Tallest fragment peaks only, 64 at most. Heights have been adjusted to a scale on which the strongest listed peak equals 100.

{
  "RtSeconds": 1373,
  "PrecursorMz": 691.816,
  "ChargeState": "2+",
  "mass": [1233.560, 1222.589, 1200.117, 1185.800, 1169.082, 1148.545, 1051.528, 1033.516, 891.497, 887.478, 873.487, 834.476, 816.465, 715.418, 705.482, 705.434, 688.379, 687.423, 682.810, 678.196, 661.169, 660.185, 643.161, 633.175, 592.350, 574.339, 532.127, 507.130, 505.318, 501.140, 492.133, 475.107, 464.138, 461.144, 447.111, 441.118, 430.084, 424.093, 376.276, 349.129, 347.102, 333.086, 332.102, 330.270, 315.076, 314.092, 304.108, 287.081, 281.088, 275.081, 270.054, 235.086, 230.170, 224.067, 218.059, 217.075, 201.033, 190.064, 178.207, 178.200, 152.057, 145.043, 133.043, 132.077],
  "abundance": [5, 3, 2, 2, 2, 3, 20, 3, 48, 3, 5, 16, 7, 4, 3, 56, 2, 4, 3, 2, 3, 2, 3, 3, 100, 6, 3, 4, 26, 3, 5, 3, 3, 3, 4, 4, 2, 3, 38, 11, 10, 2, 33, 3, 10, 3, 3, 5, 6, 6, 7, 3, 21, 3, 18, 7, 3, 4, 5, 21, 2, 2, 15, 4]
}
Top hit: C[Carbamidomethyl]GNC[Carbamidomethyl]GEISEK[TMT6plex]
Assignment confidence: 99%
Mods: carbamidomethylation on C1, carbamidomethylation on C4 and a TMT 6/10/11-plex tag on K10
Calculated monoisotopic mass: 1381.6169 Da
Explained intensity: 78%
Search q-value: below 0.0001
Organism: Mus musculus
Order taken from the database: none
What each peak is:
| m/z | ion |
|---|---|
| 376.276 | y1 +K[TMT6plex] |
| 505.318 | y2 +E |
| 592.350 | y3 +S |
| 705.434 | y4 +I |
| 834.476 | y5 +E |
| 891.497 | y6 +G |
| 1051.528 | y7 +C[Carbamidomethyl] |
| 1222.589 | y9 +GN |
| 218.059 | b2 +C[Carbamidomethyl]G |
| 332.102 | b3 +N |
| 492.133 | b4 +C[Carbamidomethyl] |
| 678.196 | b6 +GE |
| 574.339 | y3-H2O |
| 687.423 | y4-H2O |
| 816.465 | y5-H2O |
| 873.487 | y6-H2O |
| 1033.516 | y7-H2O |
| 1148.545 | y8-NH3 |
| 314.092 | b3-H2O |
| 315.076 | b3-NH3 |
| 475.107 | b4-NH3 |
| 532.127 | b5-NH3 |
| 660.185 | b6-H2O |
| 661.169 | b6-NH3 |
| 133.043 | a1 |
| 190.064 | a2 |
| 304.108 | a3 |
| 464.138 | a4 |
| 682.810 | precursor-H2O++ |
| 275.081 | internal-NC[Carbamidomethyl] |
| 347.102 | internal-C[Carbamidomethyl]GE |
| 461.144 | internal-NC[Carbamidomethyl]GE |
| 230.170 | intact tag |

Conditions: The sample originates from Mus musculus. Experimental condition: run type: fraction series; material: liver; genotype: Hlcs floxed; time: 24 h fasted; tmt mix: eGFP-injected control and iCre-injected Hlcs liver knockout; fraction: 20. Protease: trypsin. Measured on Orbitrap Fusion Lumos (HCD).